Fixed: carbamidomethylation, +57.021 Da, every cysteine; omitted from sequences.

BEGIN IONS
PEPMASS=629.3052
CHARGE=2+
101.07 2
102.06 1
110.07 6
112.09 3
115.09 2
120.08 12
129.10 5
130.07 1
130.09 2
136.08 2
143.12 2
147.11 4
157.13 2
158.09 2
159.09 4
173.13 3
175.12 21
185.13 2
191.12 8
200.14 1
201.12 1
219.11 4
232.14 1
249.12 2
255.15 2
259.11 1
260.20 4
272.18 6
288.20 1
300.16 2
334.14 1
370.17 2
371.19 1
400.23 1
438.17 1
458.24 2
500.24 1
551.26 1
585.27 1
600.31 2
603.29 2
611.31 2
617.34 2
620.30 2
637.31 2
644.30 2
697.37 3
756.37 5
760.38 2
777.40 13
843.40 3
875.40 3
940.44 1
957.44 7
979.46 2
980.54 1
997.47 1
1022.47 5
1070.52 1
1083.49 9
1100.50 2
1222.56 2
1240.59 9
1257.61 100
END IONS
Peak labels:
- 175.12: y1
- 777.40: y6
- 219.11: b2
- 637.31: b5
- 1083.49: b9
- 158.09: y1-NH3
- 603.29: y5-H2O
- 760.38: y6-NH3
- 875.40: y7-NH3
- 1022.47: y8-NH3
- 191.12: a2
- 620.30: p-H2O++
- 1257.61: p
- 112.09: imm(R-NH3)
- 120.08: imm(F)
- 136.08: imm(Y)
Candidate peptides:
* AFFDRPYADR - leaning, 75%
* none of these - doubtful, 25%
Precursor neutral mass: 1256.596 Da

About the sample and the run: The sample material stems from Streptomyces rimosus subsp. rimosus. Experimental condition: material: cells. The enzyme used for digestion was trypsin. The peptides were measured on Q Exactive HF. Fragments with a clear isotope pattern were recalculated as singly charged ions.